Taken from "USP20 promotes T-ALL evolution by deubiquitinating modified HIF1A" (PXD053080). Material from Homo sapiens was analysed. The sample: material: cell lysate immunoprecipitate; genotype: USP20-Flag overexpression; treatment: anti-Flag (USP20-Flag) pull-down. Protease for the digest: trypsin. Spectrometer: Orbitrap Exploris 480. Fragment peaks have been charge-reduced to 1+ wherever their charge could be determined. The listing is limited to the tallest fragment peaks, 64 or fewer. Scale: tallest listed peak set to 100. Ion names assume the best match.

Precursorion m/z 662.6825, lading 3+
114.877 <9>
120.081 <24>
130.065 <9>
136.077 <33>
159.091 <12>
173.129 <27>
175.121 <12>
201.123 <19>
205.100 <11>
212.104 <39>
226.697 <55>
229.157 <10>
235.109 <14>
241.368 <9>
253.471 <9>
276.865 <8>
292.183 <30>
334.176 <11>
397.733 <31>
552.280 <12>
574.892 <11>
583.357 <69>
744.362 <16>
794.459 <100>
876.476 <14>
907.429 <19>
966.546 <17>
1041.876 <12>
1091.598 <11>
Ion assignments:
175.121,y1+
583.357,y5+
292.183,y5++
794.459,y7+
397.733,y7++
966.546,y9+
744.362,b6+
907.429,b7+
212.104,int PN
136.077,immonium Y
Peptide call: LLEC(cam)LDYLTAPNPPTIR
Posterior probability: 90%
PTMs: carbamidomethylation on C4
Elemental formula: C89H144N22O27S
Calculated mass: 1985.0292 Da
Precursor mass error: -1.8 ppm
Intensity explained: 56%
Protein: E3 ubiquitin-protein ligase Midline-1 (MID1, O15344)
Position in protein: 372-388
Species: Homo sapiens
Observed mass: 1985.026 Da
Order taken from the database: L1-D6, T9-A10, P11-N12, P13-I16